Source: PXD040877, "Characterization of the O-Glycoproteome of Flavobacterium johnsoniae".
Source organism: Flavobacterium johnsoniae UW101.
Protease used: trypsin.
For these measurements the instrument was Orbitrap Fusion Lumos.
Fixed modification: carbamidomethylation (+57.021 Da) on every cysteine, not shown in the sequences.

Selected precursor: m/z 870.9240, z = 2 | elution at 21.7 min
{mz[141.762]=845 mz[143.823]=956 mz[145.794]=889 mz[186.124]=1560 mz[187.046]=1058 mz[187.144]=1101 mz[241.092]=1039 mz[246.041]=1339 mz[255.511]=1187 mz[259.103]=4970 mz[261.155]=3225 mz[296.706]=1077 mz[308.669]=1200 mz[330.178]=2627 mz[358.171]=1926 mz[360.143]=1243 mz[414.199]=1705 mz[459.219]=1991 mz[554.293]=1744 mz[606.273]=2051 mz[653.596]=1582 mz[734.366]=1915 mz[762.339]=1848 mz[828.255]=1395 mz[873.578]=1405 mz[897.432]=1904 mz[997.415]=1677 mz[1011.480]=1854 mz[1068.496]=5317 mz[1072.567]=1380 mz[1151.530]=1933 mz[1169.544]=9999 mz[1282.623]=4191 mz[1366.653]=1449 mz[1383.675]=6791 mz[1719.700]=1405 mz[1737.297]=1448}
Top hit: GSNVTITGNYKDTENK 99%
Elemental formula: C72H117N21O29
Calculated mass: 1739.8326 Da
Mass error: +0.5 ppm
Share of listed intensity explained: 68%
Protein: LVIVD repeat protein (Fjoh_2960, A5FFN4)
Protein positions: 523-538
Stretches of unproven order: G1-N3, D12-E14, N15-K16
Identified fragments:
m/z 261.155: y2
m/z 606.273: y5
m/z 734.366: y6
m/z 897.432: y7
m/z 1011.480: y8
m/z 1068.496: y9
m/z 1169.544: y10
m/z 1282.623: y11
m/z 1383.675: y12
m/z 259.103: b3
m/z 358.171: b4
m/z 459.219: b5
m/z 1151.530: y10-H2O
m/z 1366.653: y12-NH3
m/z 241.092: b3-H2O
m/z 554.293: b6-H2O
m/z 330.178: a4